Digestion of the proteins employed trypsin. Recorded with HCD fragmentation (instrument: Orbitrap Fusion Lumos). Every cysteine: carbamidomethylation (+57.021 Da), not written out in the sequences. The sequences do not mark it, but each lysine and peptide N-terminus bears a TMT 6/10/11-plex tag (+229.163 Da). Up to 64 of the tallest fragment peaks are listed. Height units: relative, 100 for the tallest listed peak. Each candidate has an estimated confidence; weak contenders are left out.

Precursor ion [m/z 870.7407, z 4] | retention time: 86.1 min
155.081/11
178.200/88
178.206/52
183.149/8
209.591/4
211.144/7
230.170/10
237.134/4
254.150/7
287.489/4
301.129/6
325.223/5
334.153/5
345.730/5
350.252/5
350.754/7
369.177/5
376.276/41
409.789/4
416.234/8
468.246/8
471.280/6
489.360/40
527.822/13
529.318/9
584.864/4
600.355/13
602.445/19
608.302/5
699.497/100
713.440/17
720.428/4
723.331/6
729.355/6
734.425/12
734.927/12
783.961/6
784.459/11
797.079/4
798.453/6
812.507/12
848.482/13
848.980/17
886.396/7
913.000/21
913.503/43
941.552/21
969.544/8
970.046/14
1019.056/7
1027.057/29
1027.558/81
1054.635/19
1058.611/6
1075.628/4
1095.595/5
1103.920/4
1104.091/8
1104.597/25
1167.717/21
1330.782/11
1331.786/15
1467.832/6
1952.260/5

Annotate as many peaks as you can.
y1	376.276
y2	489.360
y3	602.445
y4	699.497
y4++	350.252
y7	1075.628
b2	416.234
b3	529.318
b4	600.355
b5	713.440
b6	812.507
b7	941.552
b8	1054.635
b9	1167.717
b10	1330.782
b11	1467.832
b11++	734.425
b12++	783.961
b13++	848.482
b14++	913.000
b15++	969.544
b16++	1027.057
b18++	1104.091
y7-NH3	1058.611
internal-PG	155.081
internal-PL-CO	183.149
internal-PL	211.144
internal-HV	237.134
internal-PGV	254.150
internal-YH	301.129
internal-DPGV	369.177
internal-PGVVD	468.246
whole tag	230.170
b11++ M+1	734.927
b13++ M+1	848.980
b14++ M+1	913.503
b15++ M+1	970.046
b10 M+1	1331.786

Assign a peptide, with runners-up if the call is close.
ADIALVELLYHVEELDPGVVDNFPLLK
Est. probability: 99%

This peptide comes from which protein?
Glutathione S-transferase A3 (Gsta3, P30115), residues 156 to 182.